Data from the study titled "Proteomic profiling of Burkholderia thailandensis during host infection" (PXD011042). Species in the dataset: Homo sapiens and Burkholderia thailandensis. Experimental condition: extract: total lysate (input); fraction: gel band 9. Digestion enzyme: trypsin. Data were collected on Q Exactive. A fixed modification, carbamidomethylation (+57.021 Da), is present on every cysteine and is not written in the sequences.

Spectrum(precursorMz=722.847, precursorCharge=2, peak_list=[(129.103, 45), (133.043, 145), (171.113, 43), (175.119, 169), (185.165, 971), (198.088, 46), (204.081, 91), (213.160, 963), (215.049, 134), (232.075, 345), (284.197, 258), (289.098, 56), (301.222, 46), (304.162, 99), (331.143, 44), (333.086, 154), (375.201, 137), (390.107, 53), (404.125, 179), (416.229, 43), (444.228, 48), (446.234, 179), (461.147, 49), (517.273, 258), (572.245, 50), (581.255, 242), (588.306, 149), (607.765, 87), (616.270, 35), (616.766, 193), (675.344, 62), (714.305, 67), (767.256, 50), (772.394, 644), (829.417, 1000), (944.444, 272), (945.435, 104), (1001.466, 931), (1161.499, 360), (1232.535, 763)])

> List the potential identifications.
IVACGDGPSAAAAER [high, 99%]

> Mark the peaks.
175.119 y1+ | 304.162 y2+ | 375.201 y3+ | 446.234 y4+ | 517.273 y5+ | 588.306 y6+ | 675.344 y7+ | 772.394 y8+ | 829.417 y9+ | 944.444 y10+ | 1001.466 y11+ | 1161.499 y12+ | 581.255 y12++ | 1232.535 y13+ | 616.766 y13++ | 213.160 b2+ | 284.197 b3+ | 444.228 b4+ | 572.245 y12-H2O++ | 607.765 y13-H2O++ | 185.165 a2+ | 171.113 internal-VA | 204.081 internal-AC-CO | 232.075 internal-AC | 289.098 internal-ACG | 331.143 internal-VAC | 333.086 internal-CGD | 390.107 internal-CGDG | 404.125 internal-ACGD | 133.043 immonium C(cam)

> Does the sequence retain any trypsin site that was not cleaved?
Zero.